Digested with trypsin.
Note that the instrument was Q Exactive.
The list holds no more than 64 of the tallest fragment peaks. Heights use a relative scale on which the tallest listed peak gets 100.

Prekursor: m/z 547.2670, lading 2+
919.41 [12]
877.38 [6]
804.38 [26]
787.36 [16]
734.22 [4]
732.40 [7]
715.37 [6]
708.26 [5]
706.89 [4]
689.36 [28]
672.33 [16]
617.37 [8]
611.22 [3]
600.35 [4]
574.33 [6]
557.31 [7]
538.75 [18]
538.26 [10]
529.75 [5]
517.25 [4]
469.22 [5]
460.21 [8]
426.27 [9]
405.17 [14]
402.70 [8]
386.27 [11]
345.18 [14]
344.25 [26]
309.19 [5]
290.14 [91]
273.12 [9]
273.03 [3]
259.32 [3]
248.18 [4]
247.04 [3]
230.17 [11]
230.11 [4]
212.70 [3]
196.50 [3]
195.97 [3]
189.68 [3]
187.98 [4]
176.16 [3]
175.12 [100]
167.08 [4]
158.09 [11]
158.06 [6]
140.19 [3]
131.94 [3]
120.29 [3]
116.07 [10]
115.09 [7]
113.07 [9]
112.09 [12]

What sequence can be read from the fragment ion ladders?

Neutral precursor mass: 1092.519 Da, from m/z 547.2670 at charge 2+.

We read the y series from the C-terminus, starting from water plus a proton (19.018):
y1 175.12: +156.10 = R
y2 290.14: +115.02 = D
y3 405.17: +115.03 = D
y(n) 708.26: +303.09 = an unread stretch
From the last y ion to the whole peptide (MH+): 385.27 = R with the terminal +229.16

b ions read from the N-terminal end; the starting point is a proton (1.007):
b1 386.27: +385.26 = R with the terminal +229.16
b3 574.33: +188.06 = a gap that may be G + M, or S + T (this step gives no order)
b4 689.36: +115.03 = D
b5 804.38: +115.02 = D
b6 919.41: +115.03 = D
Gap between the last b ion and the whole peptide (MH+, less water): 156.11 = R

These singly charged ions give only part of the sequence: [+229.1629]-R[gap 188.06]DDDR.

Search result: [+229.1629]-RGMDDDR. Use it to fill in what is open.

- GM: calculated 188.062, observed 188.06
The whole peptide comes to 1092.518 Da, against 1092.519 measured.

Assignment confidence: secure
Identified fragments:
imm(R-NH3)	112.09
y1-NH3	158.09
y1	175.12
cleaved tag	230.17
y2-NH3	273.12
y2	290.14
b4^2	345.18
b1	386.27
b5^2	402.70
y3	405.17
b2-NH3	426.27
b6^2	460.21
precursor-H2O^2	538.26
precursor-NH3^2	538.75
b3-NH3	557.31
b3	574.33
b4-NH3	672.33
b4	689.36
y6	708.26
b5-NH3	787.36
b5	804.38
b6	919.41